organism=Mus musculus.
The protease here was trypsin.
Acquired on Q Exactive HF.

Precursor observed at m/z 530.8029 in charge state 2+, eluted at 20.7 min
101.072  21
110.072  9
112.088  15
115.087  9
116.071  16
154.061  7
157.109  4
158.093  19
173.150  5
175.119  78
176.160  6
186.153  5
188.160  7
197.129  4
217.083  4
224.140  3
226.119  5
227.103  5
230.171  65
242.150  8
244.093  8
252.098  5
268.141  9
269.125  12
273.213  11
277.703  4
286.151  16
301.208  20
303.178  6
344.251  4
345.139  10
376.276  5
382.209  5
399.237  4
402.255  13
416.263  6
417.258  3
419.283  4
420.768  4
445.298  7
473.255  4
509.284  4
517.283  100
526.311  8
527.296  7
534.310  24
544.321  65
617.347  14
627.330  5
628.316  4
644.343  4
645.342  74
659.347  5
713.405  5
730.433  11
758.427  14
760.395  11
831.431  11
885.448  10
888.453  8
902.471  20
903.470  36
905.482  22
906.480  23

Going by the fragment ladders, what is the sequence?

Precursor neutral mass is 1059.591 Da (m/z 530.8029, charge state 2+).

Take water plus a proton (19.018) as the start and read the y series from the C-terminus:
y1 175.119: +156.101 = R
y2 303.178: +128.059 = Q
y3 416.263: +113.085 = L/I
y4 544.321: +128.058 = Q
y5 659.347: +115.026 = D
y6 760.395: +101.048 = T
Intact peptide (MH+) less the final y ion: 300.20 = A with the terminal +229.16

b ladder from the N-terminus, baseline proton = 1.007:
b1 301.208: +300.201 = A with the terminal +229.16
b2 402.255: +101.047 = T
b3 517.283: +115.028 = D
b4 645.342: +128.059 = Q
b5 758.427: +113.085 = L/I
Delta mass, final b ion to full peptide (MH+ minus water): 284.16 = a gap (could be Q + R, in either order)

The peptide in the match is [+229.1629]-ATDQLQR, at 1059.588 Da by calculation. The masses do not tell L from I, so that choice is not read from the ladders.

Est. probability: 0.99
Ion assignments:
  101.072 Imm-Q
  112.088 Imm-R-NH3
  157.109 y1-H2O
  158.093 y1-NH3
  175.119 y1
  217.083 internal TD
  230.171 intact tag
  242.150 internal QL
  244.093 internal DQ
  273.213 a1
  286.151 y2-NH3
  301.208 b1
  303.178 y2
  345.139 internal TDQ
  399.237 y3-NH3
  402.255 b2
  416.263 y3
  517.283 b3
  526.311 y4-H2O
  527.296 y4-NH3
  544.321 y4
  617.347 a4
  627.330 b4-H2O
  628.316 b4-NH3
  645.342 b4
  659.347 y5
  730.433 a5
  758.427 b5
  760.395 y6